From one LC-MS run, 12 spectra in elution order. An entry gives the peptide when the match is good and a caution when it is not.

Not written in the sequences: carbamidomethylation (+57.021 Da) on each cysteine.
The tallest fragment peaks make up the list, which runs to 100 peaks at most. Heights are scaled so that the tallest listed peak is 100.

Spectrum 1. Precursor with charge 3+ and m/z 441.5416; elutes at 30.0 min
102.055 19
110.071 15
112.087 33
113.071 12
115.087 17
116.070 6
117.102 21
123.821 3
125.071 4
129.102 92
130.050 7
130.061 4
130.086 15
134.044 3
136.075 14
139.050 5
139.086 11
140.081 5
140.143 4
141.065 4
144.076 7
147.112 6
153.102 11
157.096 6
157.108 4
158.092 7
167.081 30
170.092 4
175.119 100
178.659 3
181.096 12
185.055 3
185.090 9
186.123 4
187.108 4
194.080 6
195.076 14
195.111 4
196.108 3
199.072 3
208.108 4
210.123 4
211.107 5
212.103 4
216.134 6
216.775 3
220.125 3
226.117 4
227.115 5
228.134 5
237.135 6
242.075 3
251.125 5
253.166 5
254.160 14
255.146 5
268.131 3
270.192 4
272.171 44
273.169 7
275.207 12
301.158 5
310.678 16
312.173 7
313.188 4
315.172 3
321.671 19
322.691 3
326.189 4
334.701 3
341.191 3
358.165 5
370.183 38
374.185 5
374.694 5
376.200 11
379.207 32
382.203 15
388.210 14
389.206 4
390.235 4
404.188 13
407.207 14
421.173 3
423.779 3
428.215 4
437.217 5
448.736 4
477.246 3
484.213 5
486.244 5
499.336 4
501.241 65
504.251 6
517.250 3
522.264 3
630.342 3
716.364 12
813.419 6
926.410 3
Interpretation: VQTT[+79.9663]PSKPGGDR [0.90]; or VQT[+79.9663]TPSKPGGDR [0.10]
The fragments leave the site open.
Molecular formula: C51H88N17O22P; Calculated mass: 1321.6027 Da; Backbone bonds with an ion: 7 of 11; Species: Homo sapiens; Observed mass: 1321.603 Da; Residues the ladder does not order: V1-Q2, T3-T4, G9-D11
Labelled peaks, taking the likeliest candidate: imm(R-NH3) at 112.09; y1-H2O at 157.11; y1-NH3 at 158.09; y1 at 175.12; b2-H2O at 210.12; b2-NH3 at 211.11; internal-PGG at 212.10; b2 at 228.13; y5 2+ at 251.13; internal-PSK at 313.19; y6 2+ at 315.17; y4 at 404.19; y9-H3PO4 2+ at 448.74; y5-NH3 at 484.21; y5 at 501.24; y7 at 716.36; y8 at 813.42

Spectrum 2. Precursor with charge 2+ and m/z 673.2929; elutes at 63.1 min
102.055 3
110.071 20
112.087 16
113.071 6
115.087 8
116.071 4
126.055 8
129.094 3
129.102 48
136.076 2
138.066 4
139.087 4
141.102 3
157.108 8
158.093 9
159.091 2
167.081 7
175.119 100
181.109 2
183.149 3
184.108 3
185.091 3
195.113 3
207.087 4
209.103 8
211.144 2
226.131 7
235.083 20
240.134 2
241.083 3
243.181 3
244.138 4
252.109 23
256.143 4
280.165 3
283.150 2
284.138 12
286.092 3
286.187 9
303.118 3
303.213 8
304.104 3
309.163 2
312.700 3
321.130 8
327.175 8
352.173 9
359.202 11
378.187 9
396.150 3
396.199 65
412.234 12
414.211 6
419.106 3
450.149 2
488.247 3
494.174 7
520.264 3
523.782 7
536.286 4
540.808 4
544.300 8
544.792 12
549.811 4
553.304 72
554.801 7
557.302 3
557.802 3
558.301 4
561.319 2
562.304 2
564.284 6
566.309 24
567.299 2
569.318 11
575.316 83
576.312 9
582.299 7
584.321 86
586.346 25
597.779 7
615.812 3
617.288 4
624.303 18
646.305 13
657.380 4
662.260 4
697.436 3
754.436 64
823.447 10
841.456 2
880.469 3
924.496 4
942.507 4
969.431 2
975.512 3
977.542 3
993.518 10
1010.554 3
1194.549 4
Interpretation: S[+79.9663]RTS[+79.9663]PAPWKR [0.98]
Molecular formula: C52H86N18O20P2; Calculated mass: 1344.5741 Da; Backbone bonds with an ion: 5 of 9; Species: Homo sapiens; Observed mass: 1344.571 Da; Residues the ladder does not order: S1-S4, P7-W8
Labelled peaks: imm(R-NH3) at 112.09; y1-H2O at 157.11; y1-NH3 at 158.09; imm(W) at 159.09; y1 at 175.12; b2-H3PO4 at 226.13; y2-NH3 at 286.19; y2 at 303.21; b3-H3PO4 at 327.18; y7-H3PO4 2+ at 412.23; b4-H3PO4 at 494.17; y9-H3PO4 2+ at 540.81; y4-NH3 at 569.32; y4 at 586.35; parent-H3PO4 2+ at 624.30; y5 at 657.38; b6-H3PO4 at 662.26; y6 at 754.44; y7-H3PO4 at 823.45; y8-H3PO4 at 924.50

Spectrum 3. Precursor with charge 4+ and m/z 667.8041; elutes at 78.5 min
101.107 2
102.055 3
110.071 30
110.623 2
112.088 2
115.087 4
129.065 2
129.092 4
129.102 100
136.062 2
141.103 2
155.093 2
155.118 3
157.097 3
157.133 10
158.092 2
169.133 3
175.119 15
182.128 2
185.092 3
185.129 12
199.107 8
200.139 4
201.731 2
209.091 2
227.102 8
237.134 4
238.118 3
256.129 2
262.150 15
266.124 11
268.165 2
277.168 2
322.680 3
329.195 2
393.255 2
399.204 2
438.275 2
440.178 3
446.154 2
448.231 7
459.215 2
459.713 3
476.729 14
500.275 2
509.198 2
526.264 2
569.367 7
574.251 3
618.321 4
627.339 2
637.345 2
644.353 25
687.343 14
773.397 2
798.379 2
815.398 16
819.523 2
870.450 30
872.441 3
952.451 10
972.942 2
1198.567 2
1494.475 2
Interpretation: KAPSASDSDSKADS[+79.9663]DGAKPEPVAMAR [0.15]; or KAPSASDSDS[+79.9663]KADSDGAKPEPVAMAR [0.10]; or KAPSASDS[+79.9663]DSKADSDGAKPEPVAMAR [0.10]; or KAPSAS[+79.9663]DSDSKADSDGAKPEPVAMAR [0.10]
The fragments leave the site open.
Observed mass: 2667.187 Da
Labelled peaks, taking the likeliest candidate: a1 at 101.11; imm(E) at 102.06; imm(R-NH3) at 112.09; y1-NH3 at 158.09; y1 at 175.12; b2-H2O at 182.13; b2 at 200.14; internal-APS-H2O at 238.12; internal-APS at 256.13; internal-PVA at 268.17; y6 2+ at 322.68; internal-PVAM at 399.20; y4 at 448.23; y6 at 644.35; y7 at 773.40; y8 at 870.45

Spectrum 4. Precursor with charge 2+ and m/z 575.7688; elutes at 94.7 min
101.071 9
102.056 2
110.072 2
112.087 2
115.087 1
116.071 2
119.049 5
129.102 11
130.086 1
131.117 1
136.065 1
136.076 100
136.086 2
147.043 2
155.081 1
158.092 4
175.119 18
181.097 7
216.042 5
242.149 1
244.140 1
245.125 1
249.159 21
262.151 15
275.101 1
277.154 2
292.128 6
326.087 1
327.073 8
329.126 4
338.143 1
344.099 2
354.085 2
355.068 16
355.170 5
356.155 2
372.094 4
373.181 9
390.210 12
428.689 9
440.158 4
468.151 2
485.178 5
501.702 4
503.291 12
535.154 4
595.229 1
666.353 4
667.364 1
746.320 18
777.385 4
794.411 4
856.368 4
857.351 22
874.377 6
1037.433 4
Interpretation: IYQY[+79.9663]IQSR [0.90]; or IY[+79.9663]QYIQSR [0.10]
The fragments leave the site open.
Molecular formula: C49H76N13O17P; Calculated mass: 1149.5220 Da; Backbone bonds with an ion: 7 of 7; Observed mass: 1149.523 Da; Residues the ladder does not order: none
Labelled peaks, taking the likeliest candidate: imm(Q) at 101.07; imm(R-NH3) at 112.09; imm(Y) at 136.08; y1-NH3 at 158.09; y1 at 175.12; imm(Y(ph)) at 216.04; internal-IQ at 242.15; y2-H2O at 244.14; y2-NH3 at 245.13; a2 at 249.16; y2 at 262.15; b2 at 277.15; internal-YQ at 292.13; internal-QY[+79.9663]-CO at 344.10; internal-QY[+79.9663] at 372.09; y3-NH3 at 373.18; y3 at 390.21; y6-H2O 2+ at 428.69; internal-QY[+79.9663]I at 485.18; y4 at 503.29; internal-YQY[+79.9663] at 535.15; y5 at 746.32; y6-H2O at 856.37; y6-NH3 at 857.35; y6 at 874.38; y7 at 1037.43

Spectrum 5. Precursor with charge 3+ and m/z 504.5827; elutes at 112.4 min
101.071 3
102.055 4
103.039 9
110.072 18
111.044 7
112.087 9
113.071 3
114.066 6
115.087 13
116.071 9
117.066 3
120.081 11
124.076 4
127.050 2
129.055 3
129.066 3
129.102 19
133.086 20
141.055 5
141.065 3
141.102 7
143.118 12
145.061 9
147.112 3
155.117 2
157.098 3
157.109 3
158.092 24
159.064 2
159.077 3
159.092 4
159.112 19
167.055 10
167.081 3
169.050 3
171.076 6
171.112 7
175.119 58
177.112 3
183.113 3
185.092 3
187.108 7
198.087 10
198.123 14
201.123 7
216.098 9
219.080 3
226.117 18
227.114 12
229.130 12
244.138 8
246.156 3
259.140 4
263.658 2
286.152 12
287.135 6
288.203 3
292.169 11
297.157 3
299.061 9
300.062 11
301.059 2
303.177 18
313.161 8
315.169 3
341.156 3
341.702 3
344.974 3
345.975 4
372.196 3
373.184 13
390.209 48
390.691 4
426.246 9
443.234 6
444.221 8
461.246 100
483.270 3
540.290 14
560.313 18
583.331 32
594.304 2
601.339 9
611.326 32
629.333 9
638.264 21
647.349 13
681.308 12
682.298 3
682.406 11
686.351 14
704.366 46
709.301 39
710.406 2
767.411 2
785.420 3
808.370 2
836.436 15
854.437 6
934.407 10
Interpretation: SRS[+79.9663]LGGAVGSVASGAR [0.95]
Molecular formula: C57H103N22O24P; Calculated mass: 1510.7253 Da; Backbone bonds with an ion: 11 of 15; Species: Homo sapiens; Observed mass: 1510.726 Da; Residues the ladder does not order: S1-R2, S3-G6
Labelled peaks: internal-GA-CO at 101.07; imm(R-NH3) at 112.09; internal-GS-CO at 117.07; internal-GS-H2O at 127.05; internal-GA at 129.07; internal-VG-CO at 129.10; internal-AS-H2O at 141.07; internal-LG-CO at 143.12; internal-GS at 145.06; internal-VG at 157.10; y1-H2O at 157.11; y1-NH3 at 158.09; internal-AS at 159.08; internal-SV-CO at 159.11; internal-LG at 171.11; y1 at 175.12; internal-SV at 187.11; internal-ASG-H2O at 198.09; internal-ASG at 216.10; b2-NH3 at 227.11; y2-NH3 at 229.13; b2 at 244.14; y2 at 246.16; y3-NH3 at 286.15; internal-ASGA at 287.14; y3 at 303.18; b3-H3PO4 at 313.16; y7-H2O 2+ at 315.17; y4-H2O at 372.20; y4-NH3 at 373.18; y4 at 390.21; b4-H3PO4 at 426.25; y5-H2O at 443.23; y5-NH3 at 444.22; y5 at 461.25; b5-H3PO4 at 483.27; b6-H3PO4 at 540.29; y6 at 560.31; b7-H3PO4 at 611.33; y7-H2O at 629.33; b6 at 638.26; y7 at 647.35; a7 at 681.31; y8-H2O at 686.35; y8 at 704.37; b7 at 709.30; b9-H3PO4 at 767.41; y9-H2O at 785.42; b8 at 808.37; b10-H2O at 934.41

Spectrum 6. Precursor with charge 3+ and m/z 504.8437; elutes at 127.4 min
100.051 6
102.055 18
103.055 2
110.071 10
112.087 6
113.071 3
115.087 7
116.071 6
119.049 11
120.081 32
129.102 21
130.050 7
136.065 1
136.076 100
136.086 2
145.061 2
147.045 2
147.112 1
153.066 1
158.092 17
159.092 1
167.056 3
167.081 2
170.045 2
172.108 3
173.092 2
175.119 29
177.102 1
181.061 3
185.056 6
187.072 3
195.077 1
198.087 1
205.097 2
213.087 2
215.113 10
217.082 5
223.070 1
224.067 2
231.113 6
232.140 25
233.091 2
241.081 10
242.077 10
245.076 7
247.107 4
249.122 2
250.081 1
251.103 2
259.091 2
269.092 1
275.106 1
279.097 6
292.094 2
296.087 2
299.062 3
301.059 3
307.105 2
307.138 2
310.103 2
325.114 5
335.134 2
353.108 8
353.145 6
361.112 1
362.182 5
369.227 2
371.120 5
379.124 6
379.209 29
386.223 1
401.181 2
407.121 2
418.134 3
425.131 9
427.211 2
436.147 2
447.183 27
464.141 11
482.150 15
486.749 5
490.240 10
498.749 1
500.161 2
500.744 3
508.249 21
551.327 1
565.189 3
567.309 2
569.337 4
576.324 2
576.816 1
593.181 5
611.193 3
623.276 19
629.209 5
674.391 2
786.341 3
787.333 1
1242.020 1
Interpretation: EES[+79.9663]DGEYDEFGR [0.98]
Molecular formula: C59H82N15O30P; Calculated mass: 1511.5090 Da; Backbone bonds with an ion: 7 of 11; Species: Homo sapiens; Observed mass: 1511.509 Da; Residues the ladder does not order: S3-E6
Labelled peaks: a1 at 102.06; imm(R-NH3) at 112.09; imm(F) at 120.08; imm(Y) at 136.08; y1-NH3 at 158.09; y1 at 175.12; internal-FG-CO at 177.10; internal-GE at 187.07; internal-FG at 205.10; y2-NH3 at 215.11; internal-DE-CO at 217.08; y2 at 232.14; b2-H2O at 241.08; internal-DE at 245.08; internal-YD-CO at 251.10; b2 at 259.09; internal-YD at 279.10; y3-NH3 at 362.18; y3 at 379.21; y4-H2O at 490.24; b5-H3PO4 at 500.16; y4 at 508.25; y5 at 623.28; b6-H3PO4 at 629.21; y6 at 786.34

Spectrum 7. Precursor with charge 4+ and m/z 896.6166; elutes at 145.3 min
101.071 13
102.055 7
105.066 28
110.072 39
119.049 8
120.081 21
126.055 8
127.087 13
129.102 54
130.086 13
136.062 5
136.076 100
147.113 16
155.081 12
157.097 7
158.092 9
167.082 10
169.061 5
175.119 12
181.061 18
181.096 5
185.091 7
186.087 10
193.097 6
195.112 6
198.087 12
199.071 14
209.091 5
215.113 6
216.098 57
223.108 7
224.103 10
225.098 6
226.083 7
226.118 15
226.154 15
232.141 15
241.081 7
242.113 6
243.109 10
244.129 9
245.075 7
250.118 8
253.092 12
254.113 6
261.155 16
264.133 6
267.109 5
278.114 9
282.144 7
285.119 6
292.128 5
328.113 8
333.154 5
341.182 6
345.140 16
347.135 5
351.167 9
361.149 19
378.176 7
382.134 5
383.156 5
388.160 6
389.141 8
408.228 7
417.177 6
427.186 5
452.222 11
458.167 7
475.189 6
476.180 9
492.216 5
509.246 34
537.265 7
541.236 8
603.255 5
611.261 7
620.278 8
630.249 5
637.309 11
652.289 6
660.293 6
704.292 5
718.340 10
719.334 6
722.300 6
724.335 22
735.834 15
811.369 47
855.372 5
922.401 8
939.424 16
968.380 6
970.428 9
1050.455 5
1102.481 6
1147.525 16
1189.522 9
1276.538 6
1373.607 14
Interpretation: QGGYSQSNYNS[+79.9663]PGSGQNYSGPPSSYQSSQGGYGR [0.65]; or QGGYSQSNYNSPGS[+79.9663]GQNYSGPPSSYQSSQGGYGR [0.10]
The fragments leave the site open.
Observed mass: 3582.437 Da
Labelled peaks, taking the likeliest candidate: a1 at 101.07; imm(Y) at 136.08; a2 at 158.09; b2-NH3 at 169.06; y1 at 175.12; b2 at 186.09; a3 at 215.11; internal-PGS-H2O at 224.10; b3-H2O at 225.10; b3-NH3 at 226.08; y2 at 232.14; internal-PGS at 242.11; b3 at 243.11; internal-PPS-H2O at 264.13; internal-GGY at 278.11; internal-PPS at 282.14; y3-NH3 at 378.18; b4-H2O at 388.16; b4-NH3 at 389.14; y4 at 452.22; b5-H2O at 475.19; b5-NH3 at 476.18; y5-NH3 at 492.22; y5 at 509.25; internal-PGSGQN at 541.24; b6-H2O at 603.26; y6-NH3 at 620.28; y6 at 637.31; y7 at 724.34; y14 2+ at 735.83; y8 at 811.37; y9-NH3 at 922.40; y9 at 939.42; b9-NH3 at 968.38; y10 at 1102.48; y11 at 1189.52; y13 at 1373.61

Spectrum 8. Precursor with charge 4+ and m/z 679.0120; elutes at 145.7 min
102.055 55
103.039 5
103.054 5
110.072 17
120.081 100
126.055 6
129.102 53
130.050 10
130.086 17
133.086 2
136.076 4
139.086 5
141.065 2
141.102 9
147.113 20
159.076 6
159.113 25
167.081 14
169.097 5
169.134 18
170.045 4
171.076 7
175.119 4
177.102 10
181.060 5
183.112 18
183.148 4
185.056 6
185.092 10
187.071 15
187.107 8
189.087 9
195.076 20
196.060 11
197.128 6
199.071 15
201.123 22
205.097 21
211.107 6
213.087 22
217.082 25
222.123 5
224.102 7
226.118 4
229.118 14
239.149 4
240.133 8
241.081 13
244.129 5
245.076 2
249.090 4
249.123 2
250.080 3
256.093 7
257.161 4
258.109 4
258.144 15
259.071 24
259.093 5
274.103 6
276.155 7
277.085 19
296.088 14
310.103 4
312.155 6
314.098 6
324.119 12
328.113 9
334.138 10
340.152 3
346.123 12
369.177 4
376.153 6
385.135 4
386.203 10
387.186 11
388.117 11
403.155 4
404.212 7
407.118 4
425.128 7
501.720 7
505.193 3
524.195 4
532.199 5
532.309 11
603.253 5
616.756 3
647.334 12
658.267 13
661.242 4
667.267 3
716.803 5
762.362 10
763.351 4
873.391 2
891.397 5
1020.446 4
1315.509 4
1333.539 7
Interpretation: FGESEEVEM[+15.9949]EVES[+79.9663]DEEDDKQEK [0.95]
Molecular formula: C106H162N25O54PS; Calculated mass: 2712.0157 Da; Backbone bonds with an ion: 10 of 21; Species: Homo sapiens; Observed mass: 2712.019 Da; Residues the ladder does not order: F1-G2, S4-D14
Labelled peaks: imm(E) at 102.06; imm(F) at 120.08; y1-H2O at 129.10; y1-NH3 at 130.09; y1 at 147.11; a2 at 177.10; b2 at 205.10; internal-GES-H2O at 256.09; y2-H2O at 258.14; internal-GES at 274.10; y2 at 276.16; internal-ESE-H2O at 328.11; b3 at 334.14; internal-ESE at 346.12; internal-VEM[+15.9949] at 376.15; y3-H2O at 386.20; y3-NH3 at 387.19; y3 at 404.21; y8-H2O 2+ at 501.72; internal-EVEM[+15.9949] at 505.19; b5-H2O at 532.20; y4 at 532.31; y5 at 647.33; b6-H2O at 661.24; y11-H3PO4 2+ at 667.27; y12-H3PO4 2+ at 716.80; y6 at 762.36; y7-H2O at 873.39; y7 at 891.40; y8 at 1020.45; y11-H3PO4 at 1333.54

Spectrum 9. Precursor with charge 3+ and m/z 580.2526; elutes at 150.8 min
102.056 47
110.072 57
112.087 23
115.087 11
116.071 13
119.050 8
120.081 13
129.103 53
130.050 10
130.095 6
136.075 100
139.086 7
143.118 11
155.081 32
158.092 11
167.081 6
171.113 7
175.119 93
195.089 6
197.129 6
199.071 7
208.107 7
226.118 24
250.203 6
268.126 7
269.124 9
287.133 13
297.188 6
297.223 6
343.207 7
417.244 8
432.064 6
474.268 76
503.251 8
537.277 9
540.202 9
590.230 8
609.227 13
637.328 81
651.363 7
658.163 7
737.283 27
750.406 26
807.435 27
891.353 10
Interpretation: [+42.0106]-SESGHS[+79.9663]QPGLYGIER [0.85]; or [+42.0106]-SES[+79.9663]GHSQPGLYGIER [0.10]
The fragments leave the site open.
Molecular formula: C70H108N21O29P; Calculated mass: 1737.7359 Da; Backbone bonds with an ion: 8 of 14; Species: Homo sapiens; Observed mass: 1737.736 Da; Residues the ladder does not order: E2-H5, S6-P8, I13-E14
Labelled peaks, taking the likeliest candidate: a1 at 102.06; imm(H) at 110.07; imm(R-NH3) at 112.09; b1 at 130.05; imm(Y) at 136.08; internal-GL-CO at 143.12; internal-PG at 155.08; y1-NH3 at 158.09; internal-GL at 171.11; y1 at 175.12; internal-QP at 226.12; y2-NH3 at 287.13; y3 at 417.24; y4 at 474.27; b5 at 540.20; b6-H3PO4 at 609.23; y5 at 637.33; b7-H3PO4 at 737.28; y6 at 750.41; y7 at 807.44; b9-H3PO4 at 891.35

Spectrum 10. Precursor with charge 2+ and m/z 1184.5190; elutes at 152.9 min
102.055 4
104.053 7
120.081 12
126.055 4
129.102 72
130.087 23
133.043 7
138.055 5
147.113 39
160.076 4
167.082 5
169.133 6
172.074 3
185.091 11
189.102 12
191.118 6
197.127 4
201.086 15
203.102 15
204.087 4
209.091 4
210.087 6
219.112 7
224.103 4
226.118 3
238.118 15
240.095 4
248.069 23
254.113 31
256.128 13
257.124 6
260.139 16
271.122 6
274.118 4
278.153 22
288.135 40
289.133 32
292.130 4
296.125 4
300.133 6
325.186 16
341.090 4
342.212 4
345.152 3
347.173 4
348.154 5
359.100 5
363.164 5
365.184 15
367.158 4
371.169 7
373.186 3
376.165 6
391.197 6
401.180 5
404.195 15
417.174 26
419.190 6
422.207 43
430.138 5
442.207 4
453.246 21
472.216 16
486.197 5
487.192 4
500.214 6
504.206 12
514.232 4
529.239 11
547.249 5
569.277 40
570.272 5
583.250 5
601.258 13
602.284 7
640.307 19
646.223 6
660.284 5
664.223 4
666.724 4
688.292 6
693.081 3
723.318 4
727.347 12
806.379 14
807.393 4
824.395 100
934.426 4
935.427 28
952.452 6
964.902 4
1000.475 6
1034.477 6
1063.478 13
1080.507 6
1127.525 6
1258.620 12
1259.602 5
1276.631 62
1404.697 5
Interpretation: TTSFAES[+79.9663]CKPVQQPSAFGSMK [0.75]; or TTS[+79.9663]FAESCKPVQQPSAFGSMK [0.20]
The fragments leave the site open.
Species: Homo sapiens; Observed mass: 2367.023 Da
Labelled peaks, taking the likeliest candidate: imm(E) at 102.06; imm(M) at 104.05; imm(F) at 120.08; y1-H2O at 129.10; y1-NH3 at 130.09; imm(C(cam)) at 133.04; y1 at 147.11; internal-PV-CO at 169.13; b2-H2O at 185.09; internal-FA-CO at 191.12; internal-PV at 197.13; internal-AE at 201.09; b2 at 203.10; internal-FA at 219.11; internal-QP at 226.12; internal-PSA-H2O at 238.12; internal-PSA at 256.13; internal-QQ at 257.12; internal-FGS-H2O at 274.12; y2 at 278.15; internal-CK at 289.13; internal-FGS at 292.13; internal-PVQ at 325.19; y3-H2O at 347.17; y3-NH3 at 348.15; internal-SAFG at 363.16; y3 at 365.18; y4-H2O at 404.20; b4-H2O at 419.19; y4 at 422.21; internal-PVQQ at 453.25; internal-PSAFGS at 547.25; y5 at 569.28; y6 at 640.31; y7 at 727.35; y8-H2O at 806.38; y8 at 824.40; y9-NH3 at 935.43; y9 at 952.45; b17-H2O 2+ at 964.90; y19-H3PO4 2+ at 1034.48; y10-NH3 at 1063.48; y10 at 1080.51; y12-H2O at 1258.62; y12-NH3 at 1259.60; y12 at 1276.63

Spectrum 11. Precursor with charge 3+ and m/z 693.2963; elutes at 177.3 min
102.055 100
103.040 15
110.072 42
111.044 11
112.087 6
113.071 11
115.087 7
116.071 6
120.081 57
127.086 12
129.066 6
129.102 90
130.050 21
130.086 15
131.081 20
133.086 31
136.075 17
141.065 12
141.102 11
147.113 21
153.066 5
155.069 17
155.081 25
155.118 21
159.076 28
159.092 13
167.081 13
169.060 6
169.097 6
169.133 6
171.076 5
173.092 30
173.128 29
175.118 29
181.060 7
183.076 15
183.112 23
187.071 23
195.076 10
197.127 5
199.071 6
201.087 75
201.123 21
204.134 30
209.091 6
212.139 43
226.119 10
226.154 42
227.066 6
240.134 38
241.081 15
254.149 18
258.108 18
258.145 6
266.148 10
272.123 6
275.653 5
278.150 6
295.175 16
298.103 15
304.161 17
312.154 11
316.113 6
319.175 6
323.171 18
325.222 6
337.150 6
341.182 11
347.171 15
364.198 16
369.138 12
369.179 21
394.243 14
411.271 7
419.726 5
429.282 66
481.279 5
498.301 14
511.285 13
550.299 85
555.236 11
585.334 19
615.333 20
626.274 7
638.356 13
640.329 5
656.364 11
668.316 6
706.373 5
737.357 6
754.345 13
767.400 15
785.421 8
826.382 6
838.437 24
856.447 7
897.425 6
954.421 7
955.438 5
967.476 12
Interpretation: ASLGS[+79.9663]LEGEAEAEASS[+79.9663]PKGK [0.90]; or AS[+79.9663]LGSLEGEAEAEASS[+79.9663]PKGK [0.05]
The fragments leave the site open.
Molecular formula: C79H134N22O39P2; Calculated mass: 2076.8654 Da; Backbone bonds with an ion: 6 of 19; Species: Homo sapiens; Observed mass: 2076.867 Da; Residues the ladder does not order: A1-S2, L3-E11, A12-E13, A14-S16, P17-K18
Labelled peaks, taking the likeliest candidate: imm(E) at 102.06; y1-H2O at 129.10; y1-NH3 at 130.09; a2 at 131.08; b2-H2O at 141.07; y1 at 147.11; b2 at 159.08; y2 at 204.13; b3-H2O at 254.15; y4-H2O at 411.27; y4 at 429.28; y5-H3PO4 at 498.30; b6-H3PO4 at 511.29; y6-H3PO4 at 585.33; b7-H3PO4 at 640.33; y7 at 754.35; y8-H3PO4 at 785.42; y9-H3PO4 at 856.45; b10-H3PO4 at 897.43; y9 at 954.42

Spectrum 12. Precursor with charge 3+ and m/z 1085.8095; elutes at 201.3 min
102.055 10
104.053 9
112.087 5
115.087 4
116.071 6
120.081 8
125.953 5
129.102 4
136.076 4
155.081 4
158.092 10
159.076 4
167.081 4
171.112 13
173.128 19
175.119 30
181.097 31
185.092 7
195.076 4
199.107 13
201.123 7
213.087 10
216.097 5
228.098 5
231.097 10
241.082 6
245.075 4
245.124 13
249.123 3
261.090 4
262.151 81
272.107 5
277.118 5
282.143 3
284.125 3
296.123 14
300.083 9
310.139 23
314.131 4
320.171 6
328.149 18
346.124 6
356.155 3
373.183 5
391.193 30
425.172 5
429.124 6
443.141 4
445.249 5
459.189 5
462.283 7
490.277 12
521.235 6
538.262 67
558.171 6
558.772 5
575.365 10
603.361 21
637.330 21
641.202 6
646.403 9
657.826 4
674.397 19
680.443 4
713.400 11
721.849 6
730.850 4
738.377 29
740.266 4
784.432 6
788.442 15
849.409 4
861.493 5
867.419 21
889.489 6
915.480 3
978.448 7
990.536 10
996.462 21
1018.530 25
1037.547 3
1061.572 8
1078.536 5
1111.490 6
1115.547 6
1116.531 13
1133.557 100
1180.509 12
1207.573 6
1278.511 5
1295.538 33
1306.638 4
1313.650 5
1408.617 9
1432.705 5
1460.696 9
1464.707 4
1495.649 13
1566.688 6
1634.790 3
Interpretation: RYGLLANTEDPTEMASLDS[+79.9663]DEETVFESR [0.99]
Molecular formula: C133H208N35O56PS; Calculated mass: 3254.3962 Da; Backbone bonds with an ion: 18 of 27; Species: Homo sapiens; Observed mass: 3254.407 Da; Residues the ladder does not order: R1-Y2, G3-L4, P11-E13, M14-S19
Labelled peaks: imm(E) at 102.06; imm(M) at 104.05; imm(R-NH3) at 112.09; imm(F) at 120.08; imm(Y) at 136.08; y1-NH3 at 158.09; internal-AS at 159.08; internal-GL at 171.11; internal-SL-CO at 173.13; y1 at 175.12; internal-PT-H2O at 181.10; internal-DP-CO at 185.09; internal-PT at 199.11; internal-SL at 201.12; internal-DP at 213.09; internal-NT at 216.10; internal-TE at 231.10; internal-ED at 245.08; y2-NH3 at 245.12; internal-FE-CO at 249.12; internal-EM at 261.09; y2 at 262.15; internal-FE at 277.12; internal-PTE-H2O at 310.14; b2 at 320.17; internal-PTE at 328.15; internal-TED at 346.12; y3-H2O at 373.18; y3 at 391.19; b8 2+ at 445.25; internal-PTEM at 459.19; a4 at 462.28; b4 at 490.28; y4-NH3 at 521.24; y4 at 538.26; b10-NH3 2+ at 558.77; a5 at 575.37; b5 at 603.36; y5 at 637.33; a6 at 646.40; b6 at 674.40; b13-H2O 2+ at 721.85; b13 2+ at 730.85; y6 at 738.38; b7 at 788.44; y7-H2O at 849.41; a8 at 861.49; y7 at 867.42; b8 at 889.49; y8-H2O at 978.45; a9 at 990.54; y8 at 996.46; b9 at 1018.53; y9 at 1111.49; b10-H2O at 1115.55; b10-NH3 at 1116.53; b10 at 1133.56; y10-H3PO4 at 1180.51; y11-H3PO4 at 1295.54; b12-H2O at 1313.65; y12-H3PO4 at 1408.62; a13 at 1432.71; b13 at 1460.70; y13-H3PO4 at 1495.65; y14-H3PO4 at 1566.69

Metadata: The biological source of the sample is Homo sapiens. Conditions of this sample: health: multiple myeloma; strain: MM.1S; extract: phosphopeptide enrichment (Fe3+-IMAC). enzyme=trypsin. MS/MS on Q Exactive Plus, fragmentation by HCD.